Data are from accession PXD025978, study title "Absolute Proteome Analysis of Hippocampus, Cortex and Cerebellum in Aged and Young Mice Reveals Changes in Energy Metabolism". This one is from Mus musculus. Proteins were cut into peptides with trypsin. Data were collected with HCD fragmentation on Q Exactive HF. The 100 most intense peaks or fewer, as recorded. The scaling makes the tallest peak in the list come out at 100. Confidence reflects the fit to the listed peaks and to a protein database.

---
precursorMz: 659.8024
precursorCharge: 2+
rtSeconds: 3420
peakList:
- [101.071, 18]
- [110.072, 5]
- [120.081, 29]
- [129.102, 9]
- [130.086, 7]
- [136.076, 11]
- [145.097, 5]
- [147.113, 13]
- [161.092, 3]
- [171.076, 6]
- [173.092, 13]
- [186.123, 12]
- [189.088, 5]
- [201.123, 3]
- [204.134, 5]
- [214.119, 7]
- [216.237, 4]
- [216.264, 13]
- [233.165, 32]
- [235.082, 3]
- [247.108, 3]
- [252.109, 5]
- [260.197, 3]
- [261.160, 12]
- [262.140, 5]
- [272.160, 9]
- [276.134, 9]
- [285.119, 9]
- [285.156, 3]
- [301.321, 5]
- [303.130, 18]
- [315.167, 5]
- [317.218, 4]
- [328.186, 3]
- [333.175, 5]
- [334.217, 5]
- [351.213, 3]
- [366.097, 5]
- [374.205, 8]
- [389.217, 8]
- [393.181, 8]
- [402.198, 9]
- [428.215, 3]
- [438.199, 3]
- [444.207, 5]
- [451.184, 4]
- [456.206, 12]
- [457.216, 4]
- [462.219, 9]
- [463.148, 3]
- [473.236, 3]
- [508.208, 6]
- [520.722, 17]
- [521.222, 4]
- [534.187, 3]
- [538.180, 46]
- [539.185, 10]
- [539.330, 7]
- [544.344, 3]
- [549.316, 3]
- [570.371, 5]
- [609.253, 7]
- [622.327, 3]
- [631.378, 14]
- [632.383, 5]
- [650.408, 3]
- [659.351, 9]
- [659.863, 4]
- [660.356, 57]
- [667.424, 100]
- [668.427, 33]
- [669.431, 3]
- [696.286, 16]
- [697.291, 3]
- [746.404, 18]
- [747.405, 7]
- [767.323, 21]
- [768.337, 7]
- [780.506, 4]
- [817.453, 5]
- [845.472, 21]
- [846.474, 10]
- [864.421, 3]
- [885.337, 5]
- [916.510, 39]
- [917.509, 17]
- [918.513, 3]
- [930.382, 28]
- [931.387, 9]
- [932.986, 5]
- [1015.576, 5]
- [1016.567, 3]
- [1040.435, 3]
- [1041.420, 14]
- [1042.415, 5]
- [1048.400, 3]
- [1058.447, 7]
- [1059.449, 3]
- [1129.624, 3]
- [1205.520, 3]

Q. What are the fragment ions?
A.
- 101.071: Q immonium
- 120.081: F immonium
- 129.102: y1-H2O
- 130.086: y1-NH3
- 136.076: Y immonium
- 147.113: y1
- 233.165: a2
- 261.160: b2
- 262.140: y2
- 389.217: b3
- 393.181: y3
- 463.148: TDMD internal
- 508.208: y4
- 520.722: y9-H2O 2+
- 521.222: y9-H2O 2+ isotope
- 609.253: y5
- 696.286: y6
- 697.291: y6 isotope
- 767.323: y7
- 930.382: y8
- 931.387: y8 isotope
- 1040.435: b9-NH3
- 1041.420: y9-NH3
- 1042.415: y9-NH3 isotope
- 1058.447: y9
- 1059.449: y9 isotope
- 1205.520: y10

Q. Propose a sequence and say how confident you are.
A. LFQYASTDMDK (confidence 0.99)